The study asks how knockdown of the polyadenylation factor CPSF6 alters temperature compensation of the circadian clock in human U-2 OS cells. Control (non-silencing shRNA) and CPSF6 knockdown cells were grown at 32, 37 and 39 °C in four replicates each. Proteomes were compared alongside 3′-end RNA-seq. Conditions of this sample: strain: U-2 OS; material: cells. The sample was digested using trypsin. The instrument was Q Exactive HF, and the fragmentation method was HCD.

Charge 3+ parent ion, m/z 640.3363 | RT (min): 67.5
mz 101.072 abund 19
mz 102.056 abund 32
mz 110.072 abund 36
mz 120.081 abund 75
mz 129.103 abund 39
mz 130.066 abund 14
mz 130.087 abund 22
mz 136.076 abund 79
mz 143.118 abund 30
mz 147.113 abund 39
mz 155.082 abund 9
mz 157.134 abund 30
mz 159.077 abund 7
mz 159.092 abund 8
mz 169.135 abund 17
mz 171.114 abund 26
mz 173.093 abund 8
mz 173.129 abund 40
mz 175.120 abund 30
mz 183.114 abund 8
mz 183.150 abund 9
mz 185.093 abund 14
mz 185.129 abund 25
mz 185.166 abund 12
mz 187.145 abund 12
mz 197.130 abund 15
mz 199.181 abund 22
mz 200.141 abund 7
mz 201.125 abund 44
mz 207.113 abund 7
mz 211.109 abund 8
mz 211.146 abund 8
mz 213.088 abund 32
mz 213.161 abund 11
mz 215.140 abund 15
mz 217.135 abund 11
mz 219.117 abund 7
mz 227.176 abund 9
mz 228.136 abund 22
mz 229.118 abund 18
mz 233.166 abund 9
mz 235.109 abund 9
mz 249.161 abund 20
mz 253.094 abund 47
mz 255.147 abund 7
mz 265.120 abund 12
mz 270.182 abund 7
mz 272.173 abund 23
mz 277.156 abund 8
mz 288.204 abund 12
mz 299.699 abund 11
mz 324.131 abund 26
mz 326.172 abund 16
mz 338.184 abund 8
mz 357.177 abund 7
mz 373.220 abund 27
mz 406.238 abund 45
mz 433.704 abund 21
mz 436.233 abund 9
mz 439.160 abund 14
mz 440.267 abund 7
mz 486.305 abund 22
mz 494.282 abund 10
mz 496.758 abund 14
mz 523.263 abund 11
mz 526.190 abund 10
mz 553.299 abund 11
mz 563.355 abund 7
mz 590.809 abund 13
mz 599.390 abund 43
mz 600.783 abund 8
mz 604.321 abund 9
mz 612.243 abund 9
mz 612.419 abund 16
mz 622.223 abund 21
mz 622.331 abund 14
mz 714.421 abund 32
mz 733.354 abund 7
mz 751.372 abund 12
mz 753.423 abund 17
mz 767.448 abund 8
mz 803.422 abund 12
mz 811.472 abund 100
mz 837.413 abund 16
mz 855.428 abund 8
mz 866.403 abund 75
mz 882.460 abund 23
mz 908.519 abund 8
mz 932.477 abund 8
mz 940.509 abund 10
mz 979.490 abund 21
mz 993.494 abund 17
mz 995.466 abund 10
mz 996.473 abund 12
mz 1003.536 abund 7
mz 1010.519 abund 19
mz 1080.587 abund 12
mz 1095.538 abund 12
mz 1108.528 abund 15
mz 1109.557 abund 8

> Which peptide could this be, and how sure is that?
ALNHSVEDIEPDLLTPR (0.99)

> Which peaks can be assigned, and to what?
102.06 → immonium E
110.07 → immonium H
157.13 → a2
175.12 → y1
185.13 → b2
255.15 → y2-NH3
272.17 → y2
326.17 → internal-PDL
373.22 → y3
406.24 → y7++
433.70 → b8++
436.23 → b4
486.31 → y4
523.26 → b5
599.39 → y5
604.32 → b6-H2O
622.33 → b6
714.42 → y6
751.37 → b7
811.47 → y7
866.40 → b8
940.51 → y8
979.49 → b9
1108.53 → b10

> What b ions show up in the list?
b2, b4, b5, b6, b7, b8, b9 and b10.